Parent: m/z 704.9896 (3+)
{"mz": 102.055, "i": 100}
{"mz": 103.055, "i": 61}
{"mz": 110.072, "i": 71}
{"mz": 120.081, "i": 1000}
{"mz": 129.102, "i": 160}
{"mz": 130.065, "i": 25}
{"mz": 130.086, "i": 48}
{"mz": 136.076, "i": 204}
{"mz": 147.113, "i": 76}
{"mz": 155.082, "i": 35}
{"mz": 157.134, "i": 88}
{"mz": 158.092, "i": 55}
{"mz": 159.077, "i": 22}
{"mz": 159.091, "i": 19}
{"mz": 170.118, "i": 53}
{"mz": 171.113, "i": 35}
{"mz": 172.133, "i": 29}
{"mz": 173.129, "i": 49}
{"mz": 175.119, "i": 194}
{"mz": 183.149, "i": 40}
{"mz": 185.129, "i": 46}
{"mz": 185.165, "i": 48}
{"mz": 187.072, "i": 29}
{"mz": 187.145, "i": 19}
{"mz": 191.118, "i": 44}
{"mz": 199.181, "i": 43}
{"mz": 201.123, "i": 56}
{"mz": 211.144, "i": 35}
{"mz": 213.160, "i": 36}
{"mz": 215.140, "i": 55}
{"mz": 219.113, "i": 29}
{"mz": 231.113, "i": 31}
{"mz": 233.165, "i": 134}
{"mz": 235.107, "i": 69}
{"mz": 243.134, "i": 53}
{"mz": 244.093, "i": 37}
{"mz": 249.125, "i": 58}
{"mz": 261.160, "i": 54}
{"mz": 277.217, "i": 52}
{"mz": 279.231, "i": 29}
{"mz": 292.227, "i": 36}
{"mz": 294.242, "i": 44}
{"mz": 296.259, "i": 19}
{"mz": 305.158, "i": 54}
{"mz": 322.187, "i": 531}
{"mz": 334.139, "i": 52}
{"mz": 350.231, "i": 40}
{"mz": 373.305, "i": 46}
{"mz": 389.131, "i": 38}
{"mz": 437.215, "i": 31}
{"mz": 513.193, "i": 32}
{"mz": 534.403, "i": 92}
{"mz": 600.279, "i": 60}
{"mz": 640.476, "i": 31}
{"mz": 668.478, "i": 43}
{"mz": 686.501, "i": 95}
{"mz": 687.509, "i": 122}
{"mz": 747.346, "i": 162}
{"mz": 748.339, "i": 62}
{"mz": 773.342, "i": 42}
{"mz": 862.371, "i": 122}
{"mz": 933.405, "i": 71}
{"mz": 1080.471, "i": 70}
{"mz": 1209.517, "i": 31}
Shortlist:
1. LFTDGDAALEFADFYDFR (confidence 0.99)
Mods: none
Chemical formula: C99H133N21O31
Precursor error: -0.3 ppm
Intensity explained: 66%
Source protein: Cytoplasmic 60S subunit biogenesis factor ZNF622 (ZNF622, Q969S3)
Organism: Homo sapiens
Order not fixed by the main ion series: L1-F2, T3-L9
What each peak is: 175.119: y1, 322.187: y2, 437.215: y3, 219.113: y3²⁺, 600.279: y4, 747.346: y5, 862.371: y6, 933.405: y7, 1080.471: y8, 1209.517: y9, 261.160: b2, 158.092: y1-NH3, 305.158: y2-NH3, 773.342: b8-H2O, 233.165: a2, 157.134: AL-CO internal, 159.077: DA-CO internal, 185.129: AL internal, 187.072: DA internal, 215.140: LE-CO internal, 231.113: FT-H2O internal, 243.134: LE internal, 244.093: GDA internal, 249.125: FT internal, 334.139: FAD internal, 389.131: TDGD internal, 102.055: imm. E, 120.081: imm. F, 136.076: imm. Y

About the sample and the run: The specimen is from Homo sapiens. Experimental condition: strain: HUVEC (primary human umbilical vein endothelial cells); material: endothelial cells; treatment: interleukin 1-beta; extract: cytoplasmic fraction; method: Q Exactive, data-dependent acquisition, label-free. The proteins were cleaved with trypsin. Peptide fragmentation: HCD.